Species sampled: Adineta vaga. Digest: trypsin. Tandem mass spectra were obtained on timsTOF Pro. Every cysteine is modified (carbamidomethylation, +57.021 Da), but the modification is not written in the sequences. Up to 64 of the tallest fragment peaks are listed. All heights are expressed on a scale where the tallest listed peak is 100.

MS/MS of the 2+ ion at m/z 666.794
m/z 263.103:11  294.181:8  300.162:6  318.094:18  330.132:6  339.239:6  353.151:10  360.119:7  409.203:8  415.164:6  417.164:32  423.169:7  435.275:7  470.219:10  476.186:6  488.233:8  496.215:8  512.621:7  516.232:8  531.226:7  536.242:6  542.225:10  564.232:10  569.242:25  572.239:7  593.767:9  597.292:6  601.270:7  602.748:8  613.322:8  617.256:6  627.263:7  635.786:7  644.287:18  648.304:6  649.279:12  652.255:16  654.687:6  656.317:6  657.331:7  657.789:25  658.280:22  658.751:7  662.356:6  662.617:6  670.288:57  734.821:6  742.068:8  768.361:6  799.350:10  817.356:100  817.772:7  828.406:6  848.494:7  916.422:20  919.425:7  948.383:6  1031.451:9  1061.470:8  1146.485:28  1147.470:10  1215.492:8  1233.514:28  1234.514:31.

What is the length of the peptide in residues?
Residues: 11.

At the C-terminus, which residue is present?
Lysine, symbol K.

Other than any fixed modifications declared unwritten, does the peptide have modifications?
No reportable modification.

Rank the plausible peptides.
VSDDVFTCDFK
Confidence in the match: 0.99
Runners-up: none

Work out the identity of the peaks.
mz,ion
294.181,y2
409.203,y3
569.242,y4
670.288,y5
817.356,y6
916.422,y7
1031.451,y8
1146.485,y9
1233.514,y10
617.256,y10^2
417.164,b4
516.232,b5
799.350,y6-H2O
1215.492,y10-H2O
488.233,a5
657.789,prec-H2O^2
658.280,prec-NH3^2
263.103,DF internal
318.094,SDD internal
330.132,DDV internal
1234.514,y10 isotope

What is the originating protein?
Tubby C-terminal domain-containing protein (BJG266_LOCUS21331, A0A815A7P7, Adineta steineri), residues 445 to 455 (not unique: other genes encoding it, 1).

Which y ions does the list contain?
y2, y3, y4, y5, y6, y7, y8, y9 and y10.

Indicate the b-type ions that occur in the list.
b4 and b5.